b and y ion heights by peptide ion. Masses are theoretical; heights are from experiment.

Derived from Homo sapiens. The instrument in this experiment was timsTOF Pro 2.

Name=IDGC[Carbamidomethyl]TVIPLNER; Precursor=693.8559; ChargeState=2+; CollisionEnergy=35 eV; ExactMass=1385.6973
"446.170","32" [b4]
"547.218","13" [b5]
"628.341","100" [y5]
"646.286","29" [b6]
"741.425","49" [y6]
"759.371","9" [b7]
"840.494","26" [y7]
"941.541","20" [y8]
"1158.594","14" [y10]

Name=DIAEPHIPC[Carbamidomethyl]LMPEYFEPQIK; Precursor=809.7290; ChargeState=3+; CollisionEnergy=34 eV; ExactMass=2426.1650
"229.118","25" [b2]
"300.155","22" [b3]
"485.308","26" [y4]
"517.242","14" [b9++]
"526.251","20" [b5]
"573.784","38" [b10++]
"575.793","100" [y9++]
"614.351","29" [y5]
"639.305","20" [b11++]
"641.313","28" [y10++]
"663.310","18" [b6]
"687.831","23" [b12++]
"752.352","15" [b13++]
"761.419","36" [y6]
"776.394","30" [b7]
"833.884","22" [b14++]
"873.446","17" [b8]
"907.418","22" [b15++]
"924.483","21" [y7]
"951.468","16" [y15++]
"999.994","18" [y16++]
"1033.477","9" [b9]
"1053.525","13" [y8]
"1064.516","13" [y17++]
"1100.034","10" [y18++]
"1146.561","12" [b10]
"1150.578","26" [y9]
"1277.602","25" [b11]
"1281.618","10" [y10]
"1651.786","12" [y13]

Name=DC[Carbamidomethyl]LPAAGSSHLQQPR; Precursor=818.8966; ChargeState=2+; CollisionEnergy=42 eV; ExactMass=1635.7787
"272.172","100" [y2]
"276.065","41" [b2]
"389.149","92" [b3]
"400.230","79" [y3]
"528.289","51" [y4]
"628.276","35" [b6]
"778.432","36" [y6]
"865.464","17" [y7]
"952.496","23" [y8]
"1009.517","36" [y9]
"1080.554","51" [y10]
"1151.592","47" [y11]
"1248.644","58" [y12]
"1365.622","22" [b13]

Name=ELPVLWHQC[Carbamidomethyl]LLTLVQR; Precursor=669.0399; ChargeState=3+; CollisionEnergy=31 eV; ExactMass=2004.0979
"303.178","41" [y2]
"402.246","41" [y3]
"515.330","35" [y4]
"565.821","35" [y9++]
"616.378","73" [y5]
"634.351","29" [y10++]
"727.390","100" [y11++]
"729.462","40" [y6]
"783.932","42" [y12++]
"842.546","28" [y7]
"881.993","61" [y14++]
"1002.576","29" [y8]
"1130.635","21" [y9]
"1276.651","16" [b10]